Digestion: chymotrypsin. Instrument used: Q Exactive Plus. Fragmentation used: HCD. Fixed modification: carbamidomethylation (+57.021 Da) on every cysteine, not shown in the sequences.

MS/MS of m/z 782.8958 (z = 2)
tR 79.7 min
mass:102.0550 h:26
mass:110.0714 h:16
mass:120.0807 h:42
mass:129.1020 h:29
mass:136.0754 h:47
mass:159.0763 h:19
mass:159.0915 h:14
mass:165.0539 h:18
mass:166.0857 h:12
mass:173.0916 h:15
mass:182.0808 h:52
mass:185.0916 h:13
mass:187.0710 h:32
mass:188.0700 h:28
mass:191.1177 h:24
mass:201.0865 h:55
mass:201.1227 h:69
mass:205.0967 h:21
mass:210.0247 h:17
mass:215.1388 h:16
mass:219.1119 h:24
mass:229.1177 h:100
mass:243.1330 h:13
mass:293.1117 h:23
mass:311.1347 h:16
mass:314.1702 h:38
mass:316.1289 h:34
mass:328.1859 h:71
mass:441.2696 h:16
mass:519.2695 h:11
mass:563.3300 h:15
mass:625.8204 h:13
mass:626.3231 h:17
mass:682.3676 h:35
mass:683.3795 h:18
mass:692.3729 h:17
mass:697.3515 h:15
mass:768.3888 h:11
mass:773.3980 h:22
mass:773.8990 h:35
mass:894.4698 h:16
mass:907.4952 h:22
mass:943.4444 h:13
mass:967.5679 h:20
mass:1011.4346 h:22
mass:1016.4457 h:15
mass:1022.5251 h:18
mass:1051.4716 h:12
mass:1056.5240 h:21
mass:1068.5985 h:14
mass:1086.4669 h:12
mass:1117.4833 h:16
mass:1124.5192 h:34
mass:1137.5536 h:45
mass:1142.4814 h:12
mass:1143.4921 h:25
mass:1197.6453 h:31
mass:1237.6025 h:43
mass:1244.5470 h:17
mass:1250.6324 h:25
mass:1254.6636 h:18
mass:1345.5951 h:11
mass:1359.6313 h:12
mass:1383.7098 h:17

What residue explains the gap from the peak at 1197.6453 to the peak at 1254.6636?
The peaks are 57.0183 apart, matching glycine (G) with residue mass 57.0215.

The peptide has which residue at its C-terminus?
Tyrosine (Y)

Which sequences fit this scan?
DLVIIREQTEGEY 99%

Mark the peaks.
Imm-E: 102.0550
Imm-Y: 136.0754
y1: 182.0808
a2: 201.1227
b2: 229.1177
y2-H2O: 293.1117
b3: 328.1859
b4: 441.2696
y8: 1011.4346
b9: 1068.5985
y9: 1124.5192
b10: 1197.6453
y10: 1237.6025
b11: 1254.6636
b12: 1383.7098

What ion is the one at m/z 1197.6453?
Ion: b10. m/z: 1197.6453. Corresponds to the first 10 residues (DLVIIREQTE), charge 1+.

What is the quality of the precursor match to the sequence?
The computed m/z is 782.8963; the error is therefore -0.6 ppm.

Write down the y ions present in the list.
y1, y8, y9 and y10.

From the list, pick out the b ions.
b2, b3, b4, b9, b10, b11 and b12.